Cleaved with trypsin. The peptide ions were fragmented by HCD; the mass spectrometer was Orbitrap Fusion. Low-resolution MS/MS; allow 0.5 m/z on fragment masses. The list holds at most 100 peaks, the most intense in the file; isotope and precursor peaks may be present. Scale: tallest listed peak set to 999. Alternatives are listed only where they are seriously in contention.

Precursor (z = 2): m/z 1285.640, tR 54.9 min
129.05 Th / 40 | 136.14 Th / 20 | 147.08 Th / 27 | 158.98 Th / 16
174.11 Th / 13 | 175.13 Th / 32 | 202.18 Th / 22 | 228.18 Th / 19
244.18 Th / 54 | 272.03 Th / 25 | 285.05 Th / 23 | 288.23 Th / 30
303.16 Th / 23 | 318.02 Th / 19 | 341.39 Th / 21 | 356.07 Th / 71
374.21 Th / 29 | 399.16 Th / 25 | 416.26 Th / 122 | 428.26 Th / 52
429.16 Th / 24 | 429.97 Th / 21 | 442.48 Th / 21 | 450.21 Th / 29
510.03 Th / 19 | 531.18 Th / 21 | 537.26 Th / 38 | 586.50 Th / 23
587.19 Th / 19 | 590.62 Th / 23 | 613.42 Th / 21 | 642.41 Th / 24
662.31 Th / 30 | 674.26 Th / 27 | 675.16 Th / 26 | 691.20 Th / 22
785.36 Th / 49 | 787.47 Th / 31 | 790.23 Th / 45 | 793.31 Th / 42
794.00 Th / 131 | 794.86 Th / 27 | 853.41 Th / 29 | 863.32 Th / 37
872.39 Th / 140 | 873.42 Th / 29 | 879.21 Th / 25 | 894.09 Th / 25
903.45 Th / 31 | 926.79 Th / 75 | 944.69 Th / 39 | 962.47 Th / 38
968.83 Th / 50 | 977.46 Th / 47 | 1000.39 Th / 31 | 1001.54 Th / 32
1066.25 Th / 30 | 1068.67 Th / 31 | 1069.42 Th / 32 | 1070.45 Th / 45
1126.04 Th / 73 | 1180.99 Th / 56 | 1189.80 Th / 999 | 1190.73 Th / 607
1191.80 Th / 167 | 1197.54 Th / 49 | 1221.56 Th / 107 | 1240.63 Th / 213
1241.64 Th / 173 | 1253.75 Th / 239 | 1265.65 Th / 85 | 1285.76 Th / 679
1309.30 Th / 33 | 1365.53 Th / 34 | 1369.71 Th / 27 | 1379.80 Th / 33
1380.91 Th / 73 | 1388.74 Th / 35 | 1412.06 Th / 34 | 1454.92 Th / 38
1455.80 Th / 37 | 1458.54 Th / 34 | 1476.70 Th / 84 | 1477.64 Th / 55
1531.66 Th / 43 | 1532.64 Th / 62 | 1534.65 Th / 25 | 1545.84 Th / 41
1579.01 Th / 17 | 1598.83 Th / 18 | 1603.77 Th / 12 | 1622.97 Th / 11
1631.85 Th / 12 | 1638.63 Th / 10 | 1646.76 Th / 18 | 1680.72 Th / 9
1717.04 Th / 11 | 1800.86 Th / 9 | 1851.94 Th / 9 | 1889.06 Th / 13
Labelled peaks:
y1	147.08
y3	416.26
y4	531.18
y5	662.31
y7	872.39
b2	202.18
b4	374.21
y1-H2O	129.05
b3-H2O	285.05
b4-H2O	356.07
b15-H2O	1680.72
a2	174.11
a7	691.20
y7 iso1	873.42
ID: NSTAMLTTFNEVNM[Oxidation]KPIMDLRK - about even, 45% or NSTAM[Oxidation]LTTFNEVNMKPIMDLRK - about even, 40%
The doubt is over which residue is modified.